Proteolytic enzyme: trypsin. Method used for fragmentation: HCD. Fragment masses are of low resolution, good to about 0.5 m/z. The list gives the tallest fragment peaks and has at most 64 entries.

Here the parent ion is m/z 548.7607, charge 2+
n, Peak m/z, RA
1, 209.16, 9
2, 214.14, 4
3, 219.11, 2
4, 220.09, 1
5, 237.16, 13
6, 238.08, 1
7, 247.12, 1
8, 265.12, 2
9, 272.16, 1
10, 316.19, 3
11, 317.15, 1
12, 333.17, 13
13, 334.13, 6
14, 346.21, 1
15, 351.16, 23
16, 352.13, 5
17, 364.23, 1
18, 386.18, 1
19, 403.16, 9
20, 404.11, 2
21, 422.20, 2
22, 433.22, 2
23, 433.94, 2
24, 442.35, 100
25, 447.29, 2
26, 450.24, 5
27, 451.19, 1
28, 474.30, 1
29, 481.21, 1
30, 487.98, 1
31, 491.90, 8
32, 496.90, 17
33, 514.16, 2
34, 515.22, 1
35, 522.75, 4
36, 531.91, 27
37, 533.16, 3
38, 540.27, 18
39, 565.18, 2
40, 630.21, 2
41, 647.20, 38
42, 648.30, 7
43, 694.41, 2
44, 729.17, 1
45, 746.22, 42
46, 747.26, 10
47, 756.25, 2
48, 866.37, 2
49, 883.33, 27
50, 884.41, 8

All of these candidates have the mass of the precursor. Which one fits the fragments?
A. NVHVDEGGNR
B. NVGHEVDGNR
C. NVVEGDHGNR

NVHVDEGGNR, option A.

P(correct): 99%
Fragment matches: b2 at 214.14, b3-H2O at 333.17, b3 at 351.16, b3 M+1 at 352.13, y4 at 403.16, y4 M+1 at 404.11, b4-NH3 at 433.22, y8^2 at 442.35, b4 at 450.24, b4 M+1 at 451.19, y9^2 at 491.90, b5 at 565.18, y6 at 647.20, y6 M+1 at 648.30, y7 at 746.22, y7 M+1 at 747.26, y8 at 883.33, y8 M+1 at 884.41